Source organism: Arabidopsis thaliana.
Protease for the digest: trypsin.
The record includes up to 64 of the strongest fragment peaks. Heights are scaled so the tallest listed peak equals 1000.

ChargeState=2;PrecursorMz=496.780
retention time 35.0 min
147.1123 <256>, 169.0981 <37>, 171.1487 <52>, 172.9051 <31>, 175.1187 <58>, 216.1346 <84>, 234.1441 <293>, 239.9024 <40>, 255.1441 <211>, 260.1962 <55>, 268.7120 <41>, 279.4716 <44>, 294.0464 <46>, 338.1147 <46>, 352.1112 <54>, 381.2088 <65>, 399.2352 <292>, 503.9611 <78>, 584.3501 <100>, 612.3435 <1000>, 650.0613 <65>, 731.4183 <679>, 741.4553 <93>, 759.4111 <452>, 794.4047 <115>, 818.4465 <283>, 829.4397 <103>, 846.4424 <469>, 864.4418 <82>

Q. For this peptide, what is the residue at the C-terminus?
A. Lysine, symbol K.

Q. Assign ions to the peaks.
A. b5 (612.3435), a6 (731.4183), b7 (846.4424), b6 (759.4111), y2 (234.1441), b3 (399.2352), a7 (818.4465), y1 (147.1123), a5 (584.3501), y2-H2O (216.1346), y3 (381.2088)

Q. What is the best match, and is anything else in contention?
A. RLEVNFSK (high)

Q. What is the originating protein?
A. Polypyrimidine tract-binding protein homolog 3 (At1g43190, Q6ICX4), residues 311 to 318 (not unique: other genes encoding it, 4).

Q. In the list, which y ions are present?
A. y1, y2 and y3.